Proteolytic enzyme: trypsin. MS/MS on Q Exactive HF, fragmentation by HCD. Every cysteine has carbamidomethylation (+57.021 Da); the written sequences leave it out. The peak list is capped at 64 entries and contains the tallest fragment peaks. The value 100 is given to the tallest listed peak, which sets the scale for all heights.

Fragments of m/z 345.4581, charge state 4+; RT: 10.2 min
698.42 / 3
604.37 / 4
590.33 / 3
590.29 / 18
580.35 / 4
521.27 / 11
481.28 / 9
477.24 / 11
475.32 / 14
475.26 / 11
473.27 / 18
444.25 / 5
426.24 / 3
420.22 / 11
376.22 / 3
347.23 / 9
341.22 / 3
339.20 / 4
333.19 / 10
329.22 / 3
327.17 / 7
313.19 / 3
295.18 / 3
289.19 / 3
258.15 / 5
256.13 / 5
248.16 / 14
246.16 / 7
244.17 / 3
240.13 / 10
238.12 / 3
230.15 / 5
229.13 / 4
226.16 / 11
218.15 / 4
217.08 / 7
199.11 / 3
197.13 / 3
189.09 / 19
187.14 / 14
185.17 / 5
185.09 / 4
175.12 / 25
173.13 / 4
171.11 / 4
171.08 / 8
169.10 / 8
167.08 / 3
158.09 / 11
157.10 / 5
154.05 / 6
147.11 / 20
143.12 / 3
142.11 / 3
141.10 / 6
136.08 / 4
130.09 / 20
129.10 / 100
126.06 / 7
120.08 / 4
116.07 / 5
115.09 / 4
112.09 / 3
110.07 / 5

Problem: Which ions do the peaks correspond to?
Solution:
147.11,y1
218.15,y2
289.19,y3
376.22,y4
473.27,y5
698.42,y7
185.09,b2
313.19,b3
157.10,b3++
481.28,b5
580.35,b6
129.10,y1-H2O
130.09,y1-NH3
167.08,b2-H2O
295.18,b3-H2O

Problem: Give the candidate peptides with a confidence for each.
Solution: SPKPAVTPKPSAAK
ID confidence: almost certain

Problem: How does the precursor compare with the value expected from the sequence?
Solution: The mass error is +3.8 ppm, as the calculated m/z is 345.4568.

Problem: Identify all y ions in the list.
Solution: y1, y2, y3, y4, y5 and y7.

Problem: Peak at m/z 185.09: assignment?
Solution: m/z 185.09 is due to b2, that is, the first 2 residues (SP), charge 1+.